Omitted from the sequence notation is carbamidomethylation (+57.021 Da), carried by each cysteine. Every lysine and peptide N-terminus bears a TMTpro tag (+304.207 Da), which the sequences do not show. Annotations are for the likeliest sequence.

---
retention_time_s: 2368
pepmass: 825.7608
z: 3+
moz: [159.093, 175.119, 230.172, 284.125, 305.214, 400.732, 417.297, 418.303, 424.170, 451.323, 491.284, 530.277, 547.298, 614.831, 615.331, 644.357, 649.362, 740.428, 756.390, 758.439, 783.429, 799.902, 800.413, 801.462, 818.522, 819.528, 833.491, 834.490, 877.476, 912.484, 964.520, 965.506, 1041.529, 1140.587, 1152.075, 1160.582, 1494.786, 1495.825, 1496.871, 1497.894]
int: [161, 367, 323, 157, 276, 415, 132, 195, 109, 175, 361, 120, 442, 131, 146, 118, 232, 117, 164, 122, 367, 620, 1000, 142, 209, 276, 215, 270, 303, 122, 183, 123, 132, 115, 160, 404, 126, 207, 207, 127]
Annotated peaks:
* 175.119 = y1 +R
* 547.298 = y4 +PQF
* 400.732 = y6++ +PR
* 614.831 = y10++
* 756.390 = y13++ +PGE
* 799.902 = y14++ +S
* 491.284 = b1 +W
* 649.362 = b3 +GT
* 877.476 = b5 +LD
* 964.520 = b6 +S
* 530.277 = y4-NH3
* 783.429 = y6-NH3
* 912.484 = y7-NH3
* 1041.529 = y8-NH3
* 1140.587 = y9-NH3
* 284.125 = internal PGE
* 159.093 = Imm-W
* 305.214 = tag ion
* 615.331 = y10++ iso1
Potential peptides: {"WGTLDSPGEAVEEPRPQFR": "90%"}
Modified residues: only the fixed ones | Monoisotopic mass: 2474.2515 Da | Matched intensity: 50% | Backbone bonds with an ion: 8 of 18 | Protein: Anoctamin-8 (Ano8, Q6PB70) | Protein positions: 313-331

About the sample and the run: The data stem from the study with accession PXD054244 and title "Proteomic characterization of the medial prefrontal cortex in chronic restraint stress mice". The sample was sourced from Mus musculus. Recorded for this sample: material: medial prefrontal cortex. Proteolysis: trypsin. Acquisition was done on Orbitrap Fusion Lumos.